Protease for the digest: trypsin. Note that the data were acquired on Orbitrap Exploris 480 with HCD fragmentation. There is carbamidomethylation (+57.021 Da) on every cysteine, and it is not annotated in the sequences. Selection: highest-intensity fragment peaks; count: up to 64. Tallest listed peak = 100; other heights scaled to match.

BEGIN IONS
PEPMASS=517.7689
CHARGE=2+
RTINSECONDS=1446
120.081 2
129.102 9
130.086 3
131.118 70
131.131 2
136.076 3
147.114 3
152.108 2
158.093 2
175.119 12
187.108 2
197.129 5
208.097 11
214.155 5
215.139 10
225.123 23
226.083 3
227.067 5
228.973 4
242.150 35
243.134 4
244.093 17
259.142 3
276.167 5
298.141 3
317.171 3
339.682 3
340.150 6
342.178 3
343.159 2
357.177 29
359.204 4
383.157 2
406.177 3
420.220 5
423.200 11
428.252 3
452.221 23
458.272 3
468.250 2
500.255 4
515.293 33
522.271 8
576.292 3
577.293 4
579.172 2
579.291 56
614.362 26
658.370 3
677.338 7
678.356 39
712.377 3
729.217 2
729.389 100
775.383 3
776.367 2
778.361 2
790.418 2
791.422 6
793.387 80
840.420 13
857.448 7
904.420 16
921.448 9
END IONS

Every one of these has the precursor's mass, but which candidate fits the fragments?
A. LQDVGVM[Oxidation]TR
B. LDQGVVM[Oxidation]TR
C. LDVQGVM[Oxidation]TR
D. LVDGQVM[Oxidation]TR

LQDVGVM[Oxidation]TR, listed as A. Ion types: b and y; matched: 11 for A, 8 for B, 6 for C and 5 for D.

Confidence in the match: firm, 99%
Peak assignments: y1 (175.119) | y2 (276.167) | y3 (423.200) | y4 (522.271) | y5 (579.291) | y6 (678.356) | y6²⁺ (339.682) | y7 (793.387) | y8 (921.448) | b2 (242.150) | b3 (357.177) | y1-NH3 (158.093) | y2-NH3 (259.142) | y3-CH4SO (359.204) | y3-NH3 (406.177) | y4-CH4SO (458.272) | y5-CH4SO (515.293) | y6-CH4SO (614.362) | y7-CH4SO (729.389) | y7-H2O (775.383) | y7-NH3 (776.367) | y8-CH4SO (857.448) | y8-NH3 (904.420) | y8-H2O²⁺ (452.221) | b2-NH3 (225.123) | b3-NH3 (340.150) | a2 (214.155) | internal-QD (244.093) | internal-QDV (343.159)